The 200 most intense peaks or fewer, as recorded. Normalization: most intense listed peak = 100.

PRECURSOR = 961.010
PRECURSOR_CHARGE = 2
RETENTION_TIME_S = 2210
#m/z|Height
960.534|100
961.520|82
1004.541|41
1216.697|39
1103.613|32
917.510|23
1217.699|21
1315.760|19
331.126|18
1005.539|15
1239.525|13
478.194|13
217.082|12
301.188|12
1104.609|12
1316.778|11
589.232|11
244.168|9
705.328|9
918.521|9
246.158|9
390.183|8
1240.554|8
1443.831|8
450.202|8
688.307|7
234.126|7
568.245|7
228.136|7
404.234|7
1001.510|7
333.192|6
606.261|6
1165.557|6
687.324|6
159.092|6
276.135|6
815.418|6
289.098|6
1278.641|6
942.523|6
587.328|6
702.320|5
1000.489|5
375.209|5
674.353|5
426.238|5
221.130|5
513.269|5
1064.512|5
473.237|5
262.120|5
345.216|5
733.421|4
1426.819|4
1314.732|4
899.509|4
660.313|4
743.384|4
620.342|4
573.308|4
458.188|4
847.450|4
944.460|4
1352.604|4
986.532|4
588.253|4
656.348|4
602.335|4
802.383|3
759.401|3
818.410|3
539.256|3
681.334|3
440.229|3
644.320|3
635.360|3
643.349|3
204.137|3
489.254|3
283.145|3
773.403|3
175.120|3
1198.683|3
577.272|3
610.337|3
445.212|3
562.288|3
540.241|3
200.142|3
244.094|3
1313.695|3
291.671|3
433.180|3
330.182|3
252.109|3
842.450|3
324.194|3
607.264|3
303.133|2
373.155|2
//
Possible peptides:
1) SENFQVIVSPSLQFTPK: confident
Elemental formula: C88H137N21O27; Intensity explained: 47%; Bond coverage: 12 of 16; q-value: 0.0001; Precursor neutral mass: 1920.005 Da
Explained peaks: 244.168 y2 | 345.216 y3 | 620.342 y5 | 733.421 y6 | 917.510 y8 | 1004.541 y9 | 1103.613 y10 | 1216.697 y11 | 1315.760 y12 | 1443.831 y13 | 217.082 b2 | 331.126 b3 | 478.194 b4 | 606.261 b5 | 705.328 b6 | 818.410 b7 | 602.335 y5-H2O | 899.509 y8-H2O | 986.532 y9-H2O | 1198.683 y11-H2O | 1426.819 y13-NH3 | 588.253 b5-H2O | 589.232 b5-NH3 | 687.324 b6-H2O | 688.307 b6-NH3 | 303.133 a3 | 450.202 a4 | 200.142 int QV-CO | 228.136 int QV | 234.126 int NF-CO | 244.094 int EN | 262.120 int NF | 276.135 int FQ | 426.238 int PSLQ | 573.308 int PSLQF | 674.353 int PSLQFT | 607.264 b5 M+1 | 918.521 y8 M+1 | 1005.539 y9 M+1 | 1104.609 y10 M+1 | 1217.699 y11 M+1

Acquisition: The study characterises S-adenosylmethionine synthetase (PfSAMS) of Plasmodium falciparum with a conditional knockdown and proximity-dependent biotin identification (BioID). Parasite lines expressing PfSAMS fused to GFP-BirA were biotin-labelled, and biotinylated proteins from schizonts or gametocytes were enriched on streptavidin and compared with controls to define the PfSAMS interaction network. Recorded for this sample: organism: Plasmodium falciparum; strain: NF54; extract: streptavidin pull-down of biotinylated proteins; method: nanoLC-MS/MS Orbitrap Exploris 480 DDA positive mode. Cleavage enzyme: trypsin. Fragmented by HCD.